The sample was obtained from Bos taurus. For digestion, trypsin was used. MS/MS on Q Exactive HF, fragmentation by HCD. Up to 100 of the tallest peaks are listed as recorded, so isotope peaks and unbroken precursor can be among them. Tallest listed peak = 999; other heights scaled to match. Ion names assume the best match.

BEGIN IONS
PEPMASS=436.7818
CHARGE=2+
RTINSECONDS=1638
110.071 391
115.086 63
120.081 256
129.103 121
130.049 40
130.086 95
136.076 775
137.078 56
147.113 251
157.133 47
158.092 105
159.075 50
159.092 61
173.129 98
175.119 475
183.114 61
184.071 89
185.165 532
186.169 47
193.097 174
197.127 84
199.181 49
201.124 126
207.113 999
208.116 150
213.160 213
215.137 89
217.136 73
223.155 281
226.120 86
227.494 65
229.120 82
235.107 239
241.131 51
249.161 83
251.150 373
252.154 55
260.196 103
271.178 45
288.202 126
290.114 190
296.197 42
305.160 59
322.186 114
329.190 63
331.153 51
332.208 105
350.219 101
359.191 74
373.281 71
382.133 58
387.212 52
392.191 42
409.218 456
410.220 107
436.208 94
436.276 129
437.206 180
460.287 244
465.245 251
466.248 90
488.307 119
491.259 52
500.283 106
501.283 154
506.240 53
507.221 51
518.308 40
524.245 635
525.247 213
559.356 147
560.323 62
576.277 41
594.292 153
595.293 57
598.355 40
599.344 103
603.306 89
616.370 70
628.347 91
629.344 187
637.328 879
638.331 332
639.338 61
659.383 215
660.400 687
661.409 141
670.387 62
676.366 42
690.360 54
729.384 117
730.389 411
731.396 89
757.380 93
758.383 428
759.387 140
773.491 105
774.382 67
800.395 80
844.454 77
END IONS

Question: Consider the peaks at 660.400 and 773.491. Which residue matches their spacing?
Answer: gap=113.091; residue=leucine or isoleucine (L/I); residue mass=113.084

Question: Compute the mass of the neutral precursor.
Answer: The m/z less the proton mass (1.00728), all multiplied by 2, is 871.549 Da.

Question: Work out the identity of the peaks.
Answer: y1+ at 175.119; y2+ at 288.202; y4+ at 460.287; y5+ at 559.356; y6+ at 660.400; y7+ at 773.491; b2+ at 213.160; y1-NH3+ at 158.092; y2-NH3+ at 271.178; b3-H2O+ at 296.197; a2+ at 185.165; a2+ isotope at 186.169; y6+ isotope at 661.409

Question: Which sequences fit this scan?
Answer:
1. VLTVTAIR - high

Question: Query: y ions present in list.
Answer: y1, y2, y4, y5, y6 and y7.

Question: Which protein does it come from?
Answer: Trifunctional purine biosynthetic protein adenosine-3 (GART, Q59A32), residues 386 to 393.

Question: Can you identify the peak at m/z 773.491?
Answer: Ion: y7+. m/z: 773.491. Corresponds to the last 7 residues (LTVTAIR), charge 1+.

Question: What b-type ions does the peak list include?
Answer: b2.